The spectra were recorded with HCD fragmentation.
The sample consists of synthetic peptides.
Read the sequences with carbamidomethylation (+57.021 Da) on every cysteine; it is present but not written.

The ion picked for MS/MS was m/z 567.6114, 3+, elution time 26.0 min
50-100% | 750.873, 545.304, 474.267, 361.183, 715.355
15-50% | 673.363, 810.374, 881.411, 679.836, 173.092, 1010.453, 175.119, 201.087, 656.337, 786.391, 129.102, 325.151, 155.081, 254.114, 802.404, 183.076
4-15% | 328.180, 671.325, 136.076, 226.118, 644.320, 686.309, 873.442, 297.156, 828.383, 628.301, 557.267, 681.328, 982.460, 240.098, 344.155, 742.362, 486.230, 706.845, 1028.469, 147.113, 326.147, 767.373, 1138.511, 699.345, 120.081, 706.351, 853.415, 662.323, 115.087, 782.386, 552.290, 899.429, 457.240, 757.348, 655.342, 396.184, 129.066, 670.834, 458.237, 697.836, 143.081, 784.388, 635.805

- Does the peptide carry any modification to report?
  No modifications to list.

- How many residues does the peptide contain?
  Length: 16 residues.

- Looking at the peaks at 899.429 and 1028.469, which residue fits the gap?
  For a gap of 129.040, the match is glutamate (E), with residue mass 129.043.

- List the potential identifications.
  EAAAAREEAEQALGER [confident, 99%]

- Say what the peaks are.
  m/z 175.119: y1
m/z 361.183: y3
m/z 474.267: y4
m/z 545.304: y5
m/z 673.363: y6
m/z 802.404: y7
m/z 873.442: y8
m/z 644.320: y11^2
m/z 679.836: y12^2
m/z 715.355: y13^2
m/z 750.873: y14^2
m/z 786.391: y15^2
m/z 201.087: b2
m/z 699.345: b7
m/z 828.383: b8
m/z 899.429: b9
m/z 1028.469: b10
m/z 344.155: y3-NH3
m/z 457.240: y4-NH3
m/z 656.337: y6-NH3
m/z 328.180: y6-H2O^2
m/z 784.388: y7-H2O
m/z 557.267: y10-H2O^2
m/z 635.805: y11-NH3^2
m/z 671.325: y12-NH3^2
m/z 706.351: y13-H2O^2
m/z 706.845: y13-NH3^2
m/z 742.362: y14-NH3^2
m/z 183.076: b2-H2O
m/z 254.114: b3-H2O
m/z 325.151: b4-H2O
m/z 396.184: b5-H2O
m/z 552.290: b6-H2O
m/z 681.328: b7-H2O
m/z 810.374: b8-H2O
m/z 881.411: b9-H2O
m/z 1010.453: b10-H2O
m/z 1138.511: b11-H2O
m/z 173.092: a2
m/z 115.087: int. AA-CO
m/z 143.081: int. AA
m/z 486.230: int. AREE

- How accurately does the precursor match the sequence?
  theoretical_mz=567.6115; error=-0.1 ppm.

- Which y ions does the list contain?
  y1, y3, y4, y5, y6, y7, y8, y11, y12, y13, y14 and y15.